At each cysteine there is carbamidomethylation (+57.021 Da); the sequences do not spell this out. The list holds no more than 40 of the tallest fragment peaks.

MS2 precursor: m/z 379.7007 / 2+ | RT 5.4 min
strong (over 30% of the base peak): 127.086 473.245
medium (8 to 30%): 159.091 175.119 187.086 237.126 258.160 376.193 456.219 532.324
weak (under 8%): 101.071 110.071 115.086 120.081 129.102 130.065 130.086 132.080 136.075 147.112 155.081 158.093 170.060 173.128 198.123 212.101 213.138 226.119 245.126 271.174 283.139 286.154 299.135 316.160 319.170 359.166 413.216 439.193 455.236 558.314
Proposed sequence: VWPGGSR
Conf.: 85%
Other candidates: other 15%
Chemical formula: C34H51N11O9; Calculated monoisotopic mass: 757.3871 Da; Error: -0.4 ppm; Intensity explained: 73%; Cleavages seen: 4 of 6; Neutral mass: 757.387 Da; Order not shown by the fragments: V1-W2, G5-S6
Fragment assignments:
473.245	y5
127.086	PG-28 internal
376.193	y4
258.160	a2
237.126	y5^2+
175.119	y1
159.091	imm(W)
456.219	y5-17
286.154	b2
455.236	y5-18
212.101	PGG internal
319.170	y3
245.126	y2-17
359.166	y4-17
299.135	PGGS internal
158.093	y1-17
155.081	PG internal

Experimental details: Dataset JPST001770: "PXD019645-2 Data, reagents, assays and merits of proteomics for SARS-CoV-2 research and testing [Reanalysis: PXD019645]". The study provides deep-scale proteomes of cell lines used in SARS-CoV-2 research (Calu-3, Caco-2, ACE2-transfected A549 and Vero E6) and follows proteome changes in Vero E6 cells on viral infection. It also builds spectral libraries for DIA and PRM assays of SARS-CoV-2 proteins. Protein digestion was performed with trypsin. The mass spectrometer was Orbitrap Fusion Lumos.